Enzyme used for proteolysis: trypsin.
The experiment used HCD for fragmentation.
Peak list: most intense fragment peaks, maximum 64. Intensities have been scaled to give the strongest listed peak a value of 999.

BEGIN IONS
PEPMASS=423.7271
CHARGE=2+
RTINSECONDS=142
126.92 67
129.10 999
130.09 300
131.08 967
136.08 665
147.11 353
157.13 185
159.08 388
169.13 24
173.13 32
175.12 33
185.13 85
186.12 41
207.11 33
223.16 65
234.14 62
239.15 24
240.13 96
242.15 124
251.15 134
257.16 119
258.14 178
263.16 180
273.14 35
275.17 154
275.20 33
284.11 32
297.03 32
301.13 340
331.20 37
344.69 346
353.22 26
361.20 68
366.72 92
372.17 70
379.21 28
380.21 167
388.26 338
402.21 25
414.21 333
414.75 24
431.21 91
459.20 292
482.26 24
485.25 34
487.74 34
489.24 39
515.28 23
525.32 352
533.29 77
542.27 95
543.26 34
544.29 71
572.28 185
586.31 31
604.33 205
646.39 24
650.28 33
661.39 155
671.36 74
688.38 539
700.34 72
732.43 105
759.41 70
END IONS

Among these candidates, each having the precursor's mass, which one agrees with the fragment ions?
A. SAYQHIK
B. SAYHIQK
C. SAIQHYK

Answer: B, SAYHIQK. Matched ions (b and y): 9 for A, 13 for B and 7 for C.

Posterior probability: 99%
Peaks accounted for: y1-H2O 129.10, a2 131.08, imm. Y 136.08, y5 688.38, b2 159.08, y1 147.11, y4 525.32, y5++ 344.69, internal YH 301.13, y3 388.26, internal YHI 414.21, y1-NH3 130.09, b4 459.20, b5 572.28, y4++ 263.16, y2-NH3 258.14, y6++ 380.21, y2 275.17, internal HI 251.15, internal IQ 242.15, y2-H2O 257.16, internal YHIQ 542.27, a4 431.21, y5-NH3 671.36, b6 700.34, a5 544.29, y6 759.41, internal AYH 372.17, internal HI-CO 223.16, internal YH-CO 273.14, internal AYHI 485.25